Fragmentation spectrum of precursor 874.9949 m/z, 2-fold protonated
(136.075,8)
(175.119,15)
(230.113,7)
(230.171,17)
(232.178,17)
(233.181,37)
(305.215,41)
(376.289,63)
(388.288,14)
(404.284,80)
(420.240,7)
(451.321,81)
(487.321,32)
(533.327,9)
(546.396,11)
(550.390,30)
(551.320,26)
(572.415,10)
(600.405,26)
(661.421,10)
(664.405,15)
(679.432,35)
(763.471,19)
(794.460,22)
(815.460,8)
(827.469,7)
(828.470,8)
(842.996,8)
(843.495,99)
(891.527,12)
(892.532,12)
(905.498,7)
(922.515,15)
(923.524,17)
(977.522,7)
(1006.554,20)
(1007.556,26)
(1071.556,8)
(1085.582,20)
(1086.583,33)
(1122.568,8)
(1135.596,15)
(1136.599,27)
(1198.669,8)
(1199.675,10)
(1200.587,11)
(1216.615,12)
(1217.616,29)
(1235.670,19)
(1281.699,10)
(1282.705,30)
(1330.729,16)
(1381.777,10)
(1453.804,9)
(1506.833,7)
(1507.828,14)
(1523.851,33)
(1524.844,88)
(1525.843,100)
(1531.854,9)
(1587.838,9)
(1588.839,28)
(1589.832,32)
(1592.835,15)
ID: (+304.21)-VM(+15.99)IYQDEVK(+304.21) (0.99)
Modifications: a TMTpro tag on the N-terminus, oxidation on M2 and a TMTpro tag on K9; Elemental formula: C66[13C]14H131N13[15N]4O23S; Precursor mass error: +4.4 ppm; Cleavages seen: 8 of 8; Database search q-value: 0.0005; Protein match: Caveolae-associated protein 1 (CAVIN1, Q6NZI2); Position in protein: 153-161; Neutral mass: 1747.975 Da; Order not fixed by the main ion series: none
Peak identities: y1 (451.321), y2 (550.390), y3 (679.432), y4 (794.460), y5 (922.515), y6 (1085.582), y7 (1198.669), b1 (404.284), b2 (551.320), b3 (664.405), b4 (827.469), y3-H2O (661.421), y5-NH3 (905.498), y8-CH4SO (1281.699), b2-CH4SO (487.321), b3-CH4SO (600.405), b4-CH4SO (763.471), b5-CH4SO (891.527), b6-CH4SO (1006.554), b7-CH4SO (1135.596), a1 (376.289), prec-CH4SO(2+) (842.996), immonium Y (136.075), cleaved tag (305.215), b5-CH4SO+i (892.532), y5+i (923.524), y7+i (1199.675)

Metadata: The biological material was derived from Homo sapiens. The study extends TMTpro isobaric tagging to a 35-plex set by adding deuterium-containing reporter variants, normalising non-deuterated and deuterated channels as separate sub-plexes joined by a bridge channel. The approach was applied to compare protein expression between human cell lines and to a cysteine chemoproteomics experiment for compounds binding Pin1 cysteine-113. The proteins were cleaved with trypsin. Fragmentation technique: HCD.